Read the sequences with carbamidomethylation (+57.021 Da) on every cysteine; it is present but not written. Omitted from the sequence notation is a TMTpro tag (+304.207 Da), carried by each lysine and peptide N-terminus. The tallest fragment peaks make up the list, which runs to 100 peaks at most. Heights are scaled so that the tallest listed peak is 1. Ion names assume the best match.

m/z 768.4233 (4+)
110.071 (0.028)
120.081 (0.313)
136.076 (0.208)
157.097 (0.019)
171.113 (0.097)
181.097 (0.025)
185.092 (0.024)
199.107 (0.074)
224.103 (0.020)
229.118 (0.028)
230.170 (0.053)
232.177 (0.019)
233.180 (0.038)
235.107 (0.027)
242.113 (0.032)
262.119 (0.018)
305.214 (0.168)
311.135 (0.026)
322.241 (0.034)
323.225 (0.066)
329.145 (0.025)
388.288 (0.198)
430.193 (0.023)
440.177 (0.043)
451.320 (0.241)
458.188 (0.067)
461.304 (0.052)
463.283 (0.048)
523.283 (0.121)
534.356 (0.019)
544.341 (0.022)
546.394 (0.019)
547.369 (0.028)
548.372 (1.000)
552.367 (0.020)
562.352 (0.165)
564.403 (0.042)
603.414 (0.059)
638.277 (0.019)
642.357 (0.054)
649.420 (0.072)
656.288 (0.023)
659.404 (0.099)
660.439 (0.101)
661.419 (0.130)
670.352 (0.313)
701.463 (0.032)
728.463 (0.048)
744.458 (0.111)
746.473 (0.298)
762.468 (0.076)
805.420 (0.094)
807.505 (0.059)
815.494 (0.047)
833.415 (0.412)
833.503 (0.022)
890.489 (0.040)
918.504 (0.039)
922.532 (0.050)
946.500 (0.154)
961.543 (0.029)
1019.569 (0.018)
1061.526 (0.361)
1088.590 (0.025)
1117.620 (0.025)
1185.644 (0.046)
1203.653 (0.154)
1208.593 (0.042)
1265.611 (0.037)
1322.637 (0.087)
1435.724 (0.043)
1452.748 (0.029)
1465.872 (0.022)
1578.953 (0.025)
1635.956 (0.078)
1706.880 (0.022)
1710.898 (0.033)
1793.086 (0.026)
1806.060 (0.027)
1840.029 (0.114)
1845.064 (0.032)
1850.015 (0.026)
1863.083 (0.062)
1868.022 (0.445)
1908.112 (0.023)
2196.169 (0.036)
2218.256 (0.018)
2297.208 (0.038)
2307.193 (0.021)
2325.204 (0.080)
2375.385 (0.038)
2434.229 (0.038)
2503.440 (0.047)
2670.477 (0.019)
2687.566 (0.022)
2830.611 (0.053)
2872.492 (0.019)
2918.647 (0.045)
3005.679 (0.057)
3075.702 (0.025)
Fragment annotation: 120.08 imm. F, 136.08 imm. Y, 157.10 PS-CO internal, 171.11 GL internal, 181.10 PT-H2O internal, 185.09 PS internal, 199.11 PT internal, 224.10 PSG-H2O internal, 229.12 ID internal, 242.11 PSG internal, 262.12 FGG internal, 305.21 cleaved tag, 329.15 PSGS internal, 451.32 y_1+, 458.19 PSGSE internal, 523.28 b_1+, 546.39 LK internal, 548.37 y_2+, 603.41 GLK internal, 642.36 a_2+, 649.42 y_3+, 660.44 GGLK internal, 670.35 b_2+, 728.46 y_4-H2O+, 746.47 y_4+, 805.42 a_3+, 833.42 b_3+, 918.50 a_4+, 946.50 b_4+, 1019.57 y_7+, 1061.53 b_5+, 1088.59 y_8-H2O+, 1185.64 y_9-H2O+, 1203.65 y_9+, 1208.59 b_6+, 1265.61 b_7+, 1322.64 b_8+, 1435.72 b_9+, 1635.96 y_10+, 1806.06 y_12+, 1840.03 a_10+, 1845.06 y_13-H2O+, 1850.02 b_10-H2O+, 1863.08 y_13+, 1868.02 b_10+, 2196.17 b_14+, 2297.21 a_15+, 2307.19 b_15-H2O+, 2325.20 b_15+
Best match: W(+31.99)FYIDFGGLKPSGSEPTPK
P(correct): 90%
Competing matches: none close
PTMs: dioxidation on W1 | Elemental formula: C126[13C]21H219N25[15N]6O39 | Monoisotopic mass: 3069.6633 Da | Share of listed intensity explained: 72% | Backbone bonds with an ion: 16 of 18 | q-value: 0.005 | Taxon: Rattus norvegicus | Residues the ladder does not order: P11-S12, G13-S14

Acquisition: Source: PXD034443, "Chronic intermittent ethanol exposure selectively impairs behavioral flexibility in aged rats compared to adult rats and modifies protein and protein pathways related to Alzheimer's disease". This sample is of Rattus norvegicus origin. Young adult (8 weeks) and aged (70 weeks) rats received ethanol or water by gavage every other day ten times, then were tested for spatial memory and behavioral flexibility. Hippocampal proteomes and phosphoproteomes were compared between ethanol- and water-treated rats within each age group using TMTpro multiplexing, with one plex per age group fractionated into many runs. Sample details: material: hippocampus; time: aged (70 weeks old at start); tmt mix: ethanol gavage and water gavage rats; fraction: 23. For digestion, trypsin was used. Recorded on Q Exactive HF.